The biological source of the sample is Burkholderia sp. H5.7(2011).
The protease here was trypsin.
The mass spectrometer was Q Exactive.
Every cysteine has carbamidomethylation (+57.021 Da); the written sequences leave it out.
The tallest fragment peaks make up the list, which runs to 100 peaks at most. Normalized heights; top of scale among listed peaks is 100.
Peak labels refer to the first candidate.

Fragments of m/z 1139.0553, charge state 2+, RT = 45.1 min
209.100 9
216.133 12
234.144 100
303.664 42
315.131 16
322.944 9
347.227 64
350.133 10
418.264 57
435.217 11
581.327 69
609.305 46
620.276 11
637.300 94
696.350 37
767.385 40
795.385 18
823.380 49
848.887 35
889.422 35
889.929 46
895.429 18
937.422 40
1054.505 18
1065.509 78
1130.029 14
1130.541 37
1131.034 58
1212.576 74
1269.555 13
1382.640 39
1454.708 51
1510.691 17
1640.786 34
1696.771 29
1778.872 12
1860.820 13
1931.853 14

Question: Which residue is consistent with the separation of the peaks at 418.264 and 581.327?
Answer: The interval measures 163.063 and matches tyrosine (Y), residue mass 163.063.

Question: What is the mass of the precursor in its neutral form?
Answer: Evaluating 2 × (m/z − 1.00728) gives 2276.096 Da.

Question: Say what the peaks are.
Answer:
mz,ion
234.14,y2
347.23,y3
418.26,y4
581.33,y5
696.35,y6
767.39,y7
1454.71,y13
1640.79,y14
889.42,y15++
1269.56,b12
1382.64,b13
1510.69,b14
1696.77,b16
848.89,b16++
216.13,y2-H2O
1130.03,prec-H2O++
1130.54,prec-NH3++
209.10,internal AH
315.13,internal QAD
350.13,internal ADY
889.93,y15++ M+1
1131.03,prec-NH3++ M+1

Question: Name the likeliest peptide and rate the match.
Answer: QAGDGAHWNQFGLQADYALSK
Match confidence: 90%

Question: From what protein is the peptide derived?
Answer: Porin (WK67_30190, A0AAU8UL73, Burkholderia ubonensis), residues 305 to 325.

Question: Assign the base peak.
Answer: Ion y2 is the peak at m/z 234.144: the last 2 residues (SK), charge 1+.